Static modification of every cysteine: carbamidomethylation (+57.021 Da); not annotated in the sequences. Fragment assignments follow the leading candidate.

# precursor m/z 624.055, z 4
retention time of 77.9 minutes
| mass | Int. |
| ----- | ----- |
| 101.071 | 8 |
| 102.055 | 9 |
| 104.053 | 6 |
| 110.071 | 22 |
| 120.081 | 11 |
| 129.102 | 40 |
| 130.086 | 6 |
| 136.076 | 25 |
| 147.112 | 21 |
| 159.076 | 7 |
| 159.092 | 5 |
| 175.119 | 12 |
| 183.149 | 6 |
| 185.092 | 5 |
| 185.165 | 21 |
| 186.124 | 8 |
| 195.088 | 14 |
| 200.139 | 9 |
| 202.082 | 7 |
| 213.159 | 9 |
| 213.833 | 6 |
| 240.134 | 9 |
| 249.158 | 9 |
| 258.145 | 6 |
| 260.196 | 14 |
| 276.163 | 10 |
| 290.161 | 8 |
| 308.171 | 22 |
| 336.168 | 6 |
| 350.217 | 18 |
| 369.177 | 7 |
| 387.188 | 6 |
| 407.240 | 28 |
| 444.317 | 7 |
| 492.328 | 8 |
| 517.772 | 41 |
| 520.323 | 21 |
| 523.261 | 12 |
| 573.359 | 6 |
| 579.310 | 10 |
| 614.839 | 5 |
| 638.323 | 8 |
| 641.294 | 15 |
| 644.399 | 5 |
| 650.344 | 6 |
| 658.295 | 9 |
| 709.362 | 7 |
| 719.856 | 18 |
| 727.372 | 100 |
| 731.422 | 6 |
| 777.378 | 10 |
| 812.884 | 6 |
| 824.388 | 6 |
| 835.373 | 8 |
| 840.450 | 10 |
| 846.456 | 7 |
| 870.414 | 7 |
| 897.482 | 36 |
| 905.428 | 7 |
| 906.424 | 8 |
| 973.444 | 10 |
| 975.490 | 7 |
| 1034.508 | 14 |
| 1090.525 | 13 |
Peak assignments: 147.112 [y1+ +K], 260.196 [y2+ +L], 444.317 [y4+ +AL], 573.359 [y5+ +E], 644.399 [y6+ +A], 731.422 [y7+ +S], 846.456 [y8+ +D], 975.490 [y9+ +E], 1090.525 [y10+ +D], 638.323 [y12++ +GK], 719.856 [y13++ +Y], 777.378 [y14++ +D], 812.884 [y15++ +A], 258.145 [b2+ +EK], 387.188 [b3+ +E], 824.388 [b15++], 129.102 [y1-H2O+], 130.086 [y1-NH3+], 240.134 [b2-H2O+], 369.177 [b3-H2O+], 185.092 [b3-H2O++], 579.310 [b5-H2O+], 290.161 [b5-H2O++], 650.344 [b6-H2O+], 102.055 [a1+], 136.076 [imm Y]
Peptide call: EKEPIASNADYGKDEDSAEALLK [99%]
Mods: none | Formula: C106H169N27O42 | Measured neutral mass: 2492.191 Da

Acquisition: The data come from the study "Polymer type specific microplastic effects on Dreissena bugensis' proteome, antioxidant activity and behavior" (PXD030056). The sample was sourced from Dreissena rostriformis bugensis. Digestive gland lysed in urea/thiourea/CHAPS buffer, sonicated, reduced, alkylated and trypsin-digested in solution; nano-LC on PepMap C18 (50 cm) with 170 min gradient; Q Exactive HF-X data-dependent acquisition, top 15. Experimental condition: material: digestive gland. Protease: trypsin. MS/MS acquired on Q Exactive HF-X.